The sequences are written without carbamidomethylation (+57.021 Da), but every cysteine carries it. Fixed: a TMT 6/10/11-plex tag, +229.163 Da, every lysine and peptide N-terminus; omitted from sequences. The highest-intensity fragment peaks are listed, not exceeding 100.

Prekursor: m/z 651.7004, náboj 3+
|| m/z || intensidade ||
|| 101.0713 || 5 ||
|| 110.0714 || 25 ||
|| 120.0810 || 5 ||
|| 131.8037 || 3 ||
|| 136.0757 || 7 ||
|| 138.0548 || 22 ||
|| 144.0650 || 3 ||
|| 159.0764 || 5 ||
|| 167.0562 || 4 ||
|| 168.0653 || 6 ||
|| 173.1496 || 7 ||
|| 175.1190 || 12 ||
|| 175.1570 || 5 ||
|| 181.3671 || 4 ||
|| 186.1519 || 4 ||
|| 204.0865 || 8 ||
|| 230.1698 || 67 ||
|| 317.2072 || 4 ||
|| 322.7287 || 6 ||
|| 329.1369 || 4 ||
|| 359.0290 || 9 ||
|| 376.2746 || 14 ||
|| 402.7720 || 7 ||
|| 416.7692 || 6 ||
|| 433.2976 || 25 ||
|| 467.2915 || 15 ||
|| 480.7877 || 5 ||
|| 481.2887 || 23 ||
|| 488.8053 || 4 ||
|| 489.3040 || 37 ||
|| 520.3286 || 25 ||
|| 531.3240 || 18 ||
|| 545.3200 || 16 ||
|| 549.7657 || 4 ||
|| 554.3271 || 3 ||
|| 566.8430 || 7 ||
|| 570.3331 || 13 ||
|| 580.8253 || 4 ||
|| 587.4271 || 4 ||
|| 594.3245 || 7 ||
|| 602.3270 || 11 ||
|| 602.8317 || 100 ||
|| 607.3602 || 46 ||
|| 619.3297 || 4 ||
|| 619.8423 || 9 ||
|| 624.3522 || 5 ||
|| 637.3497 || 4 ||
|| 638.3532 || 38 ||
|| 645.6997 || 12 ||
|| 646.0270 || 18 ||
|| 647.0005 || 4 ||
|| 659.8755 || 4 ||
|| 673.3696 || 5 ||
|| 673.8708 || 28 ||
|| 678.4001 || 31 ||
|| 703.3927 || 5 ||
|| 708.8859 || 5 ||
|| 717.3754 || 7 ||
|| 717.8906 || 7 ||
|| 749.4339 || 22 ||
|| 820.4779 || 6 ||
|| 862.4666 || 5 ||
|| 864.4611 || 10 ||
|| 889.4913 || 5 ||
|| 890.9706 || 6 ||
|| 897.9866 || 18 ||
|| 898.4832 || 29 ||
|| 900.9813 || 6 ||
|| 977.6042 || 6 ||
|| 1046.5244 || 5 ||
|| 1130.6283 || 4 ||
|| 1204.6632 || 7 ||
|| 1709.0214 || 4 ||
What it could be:
1. KGSTEQDAASSGK (0.99)
PTMs: only the fixed ones
Elemental formula: C73[13C]12H144N19[15N]3O29
Bond coverage: 11 of 12
Organism: Canis lupus
Specificity: one end was not made by the enzyme
Residues whose order the peaks leave open: S3-T4
Peak identities: 101.0713 = imm. Q | 159.0764 = int AS | 230.1698 = intact tag | 322.7287 = b2²⁺ | 376.2746 = y1 | 416.7692 = b4²⁺ | 433.2976 = y2 | 481.2887 = b5²⁺ | 520.3286 = y3 | 545.3200 = b6²⁺ | 587.4271 = b1 | 594.3245 = b7-NH3²⁺ | 602.8317 = b7²⁺ | 607.3602 = y4 | 638.3532 = b8²⁺ | 645.6997 = precursor-H2O³⁺ | 646.0270 = precursor-NH3³⁺ | 673.8708 = b9²⁺ | 678.4001 = y5 | 717.3754 = b10²⁺ | 749.4339 = y6 | 864.4611 = y7 | 1204.6632 = b7

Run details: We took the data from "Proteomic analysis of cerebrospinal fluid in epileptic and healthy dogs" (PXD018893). Sample from Canis lupus familiaris. Experimental condition: material: cerebrospinal fluid. Protease used: trypsin. Acquisition instrument: Q Exactive Plus.